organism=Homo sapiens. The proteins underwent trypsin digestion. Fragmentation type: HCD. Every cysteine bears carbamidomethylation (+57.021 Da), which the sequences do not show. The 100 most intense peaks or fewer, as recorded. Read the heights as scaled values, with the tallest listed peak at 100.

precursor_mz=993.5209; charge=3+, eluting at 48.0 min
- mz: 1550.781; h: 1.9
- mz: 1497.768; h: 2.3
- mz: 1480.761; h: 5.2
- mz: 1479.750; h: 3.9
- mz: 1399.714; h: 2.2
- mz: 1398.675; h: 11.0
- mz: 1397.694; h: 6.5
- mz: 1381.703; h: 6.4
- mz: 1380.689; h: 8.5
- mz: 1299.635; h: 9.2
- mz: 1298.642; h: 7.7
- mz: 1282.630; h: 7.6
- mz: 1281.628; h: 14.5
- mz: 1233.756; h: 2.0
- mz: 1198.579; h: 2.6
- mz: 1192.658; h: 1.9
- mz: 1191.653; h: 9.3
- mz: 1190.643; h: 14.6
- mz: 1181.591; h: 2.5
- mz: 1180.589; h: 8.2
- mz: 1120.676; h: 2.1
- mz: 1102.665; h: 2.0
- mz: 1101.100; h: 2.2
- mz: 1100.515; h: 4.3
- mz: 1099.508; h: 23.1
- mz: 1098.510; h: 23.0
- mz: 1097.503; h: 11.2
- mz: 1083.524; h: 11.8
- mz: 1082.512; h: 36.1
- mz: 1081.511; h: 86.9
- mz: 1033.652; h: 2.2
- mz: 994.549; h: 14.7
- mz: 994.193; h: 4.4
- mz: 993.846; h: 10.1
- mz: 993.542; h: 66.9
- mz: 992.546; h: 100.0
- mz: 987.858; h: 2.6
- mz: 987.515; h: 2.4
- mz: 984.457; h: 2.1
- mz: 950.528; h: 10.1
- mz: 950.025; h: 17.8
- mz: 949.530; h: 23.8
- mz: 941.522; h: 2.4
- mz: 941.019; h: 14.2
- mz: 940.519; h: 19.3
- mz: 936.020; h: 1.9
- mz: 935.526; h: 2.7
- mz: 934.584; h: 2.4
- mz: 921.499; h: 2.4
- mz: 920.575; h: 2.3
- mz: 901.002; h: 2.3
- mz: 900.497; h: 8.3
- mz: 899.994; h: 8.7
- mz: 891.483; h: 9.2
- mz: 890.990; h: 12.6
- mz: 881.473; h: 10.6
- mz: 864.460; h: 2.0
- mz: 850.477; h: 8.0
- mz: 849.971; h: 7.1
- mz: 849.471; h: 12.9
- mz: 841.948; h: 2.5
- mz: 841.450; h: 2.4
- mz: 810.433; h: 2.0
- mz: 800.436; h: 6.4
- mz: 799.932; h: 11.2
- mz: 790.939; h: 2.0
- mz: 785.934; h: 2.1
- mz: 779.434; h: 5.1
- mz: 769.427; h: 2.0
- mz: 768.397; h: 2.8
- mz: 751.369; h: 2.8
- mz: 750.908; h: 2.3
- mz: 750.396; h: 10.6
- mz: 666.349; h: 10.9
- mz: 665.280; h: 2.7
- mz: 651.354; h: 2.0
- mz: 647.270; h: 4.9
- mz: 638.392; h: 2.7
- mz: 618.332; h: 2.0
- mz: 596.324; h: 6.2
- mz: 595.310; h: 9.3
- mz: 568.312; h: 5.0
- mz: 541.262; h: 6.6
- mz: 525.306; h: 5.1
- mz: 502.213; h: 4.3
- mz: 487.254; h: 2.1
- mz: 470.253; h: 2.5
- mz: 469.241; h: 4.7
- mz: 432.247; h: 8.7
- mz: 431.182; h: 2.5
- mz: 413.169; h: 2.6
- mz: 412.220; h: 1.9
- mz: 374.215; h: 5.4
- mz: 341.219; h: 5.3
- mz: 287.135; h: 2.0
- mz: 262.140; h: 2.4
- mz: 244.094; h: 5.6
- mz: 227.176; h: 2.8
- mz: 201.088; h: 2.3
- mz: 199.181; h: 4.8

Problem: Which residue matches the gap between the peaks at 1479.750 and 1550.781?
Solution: Delta = 71.031; match: alanine (A) (residue mass 71.037).

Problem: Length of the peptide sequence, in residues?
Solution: It contains 27 residues.

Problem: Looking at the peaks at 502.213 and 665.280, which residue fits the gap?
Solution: The peaks are 163.067 apart, matching tyrosine (Y) with residue mass 163.063.

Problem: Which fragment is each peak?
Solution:
374.22 → y3 +AQR
984.46 → y8
1081.51 → y9 +P
541.26 → y9(2+)
1180.59 → y10 +V
1281.63 → y11 +T
1380.69 → y12 +V
1479.75 → y13 +V
1550.78 → y14 +A
1101.10 → y20(2+)
431.18 → b4
502.21 → b5 +A
665.28 → b6 +Y
1190.64 → b11
750.40 → b14(2+) +THA
799.93 → b15(2+) +V
849.47 → b16(2+) +V
899.99 → b17(2+) +T
949.53 → b18(2+) +V
413.17 → b4-18
647.27 → b6-18
790.94 → b15-18(2+)
890.99 → b17-18(2+)
940.52 → b18-18(2+)
987.52 → p-18(3+)
201.09 → AE internal
800.44 → b15(2+) 13C
849.97 → b16(2+) 13C
850.48 → b16(2+) 13C2
900.50 → b17(2+) 13C
901.00 → b17(2+) 13C2
941.02 → b18-18(2+) 13C
941.52 → b18-18(2+) 13C2
950.03 → b18(2+) 13C
950.53 → b18(2+) 13C2
987.86 → p-18(3+) 13C
1082.51 → y9 13C
1083.52 → y9 13C2
1181.59 → y10 13C
1191.65 → b11 13C
1192.66 → b11 13C2
1282.63 → y11 13C
1381.70 → y12 13C
1480.76 → y13 13C

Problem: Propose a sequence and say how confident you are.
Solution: ETAEAYLGKKVTHAVVTVPAYFNDAQR (confidence 0.99)

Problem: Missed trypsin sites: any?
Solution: The enzyme failed to cut after K9 and K10, giving a count of 2.

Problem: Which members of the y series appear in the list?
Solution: y3, y8, y9, y10, y11, y12, y13, y14 and y20.

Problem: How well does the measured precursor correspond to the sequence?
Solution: Theoretical m/z = 993.5172, thus error = +3.7 ppm.

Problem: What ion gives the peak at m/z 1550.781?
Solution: The signal at m/z 1550.781 corresponds to y14, namely the last 14 residues (AVVTVPAYFNDAQR), charge 1+.